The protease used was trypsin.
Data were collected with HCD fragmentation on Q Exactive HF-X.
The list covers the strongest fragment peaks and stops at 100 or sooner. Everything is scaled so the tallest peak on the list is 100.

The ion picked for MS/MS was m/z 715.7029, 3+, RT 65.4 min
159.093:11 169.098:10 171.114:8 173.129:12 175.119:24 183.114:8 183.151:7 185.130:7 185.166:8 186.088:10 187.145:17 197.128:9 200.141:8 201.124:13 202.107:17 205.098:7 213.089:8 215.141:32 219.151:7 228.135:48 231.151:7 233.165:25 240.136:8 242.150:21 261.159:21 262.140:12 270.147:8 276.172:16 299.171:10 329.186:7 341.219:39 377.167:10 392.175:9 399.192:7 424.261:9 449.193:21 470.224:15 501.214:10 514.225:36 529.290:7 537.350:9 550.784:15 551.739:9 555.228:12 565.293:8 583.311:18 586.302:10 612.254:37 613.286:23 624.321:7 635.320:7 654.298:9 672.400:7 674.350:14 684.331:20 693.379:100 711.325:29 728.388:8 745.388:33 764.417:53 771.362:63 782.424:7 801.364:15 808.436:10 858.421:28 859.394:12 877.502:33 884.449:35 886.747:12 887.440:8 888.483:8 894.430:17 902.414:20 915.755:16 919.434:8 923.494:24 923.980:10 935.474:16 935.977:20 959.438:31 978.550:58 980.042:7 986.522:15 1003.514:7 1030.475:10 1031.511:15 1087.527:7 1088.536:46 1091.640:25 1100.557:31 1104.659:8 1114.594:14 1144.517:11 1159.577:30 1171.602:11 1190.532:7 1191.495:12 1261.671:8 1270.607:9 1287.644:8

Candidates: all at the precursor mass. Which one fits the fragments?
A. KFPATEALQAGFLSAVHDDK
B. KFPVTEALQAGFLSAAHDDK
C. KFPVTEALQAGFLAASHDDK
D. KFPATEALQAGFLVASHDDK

Answer: A
Tally of matched b and y ions: 19 for A, 5 for B, 5 for C and 17 for D.

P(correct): 99%
Peak annotations:
y7	771.362
y10	1088.536
y4	514.225
y8	884.449
b7	745.388
y11	1159.577
y5	613.286
y6	684.331
y18++ isotope	935.977
internal PATEAL	583.311
b2	276.172
y18++	935.474
internal PATEA	470.224
b9	986.522
y9	1031.511
b11	1114.594
b6	674.350
y2	262.140
y3	377.167
y12-NH3	1270.607
y12	1287.644
internal PAT	270.147
b12	1261.671
b10++	529.290
y12-H2O++	635.320
Apparently also in the isolation window: LNLLTLAPGGHIGR/2 at m/z 716.43, with y1 175.119, b2 228.135, b3 341.219, y7 693.379, y8 764.417, y9 877.502, y10 978.550, y11 1091.640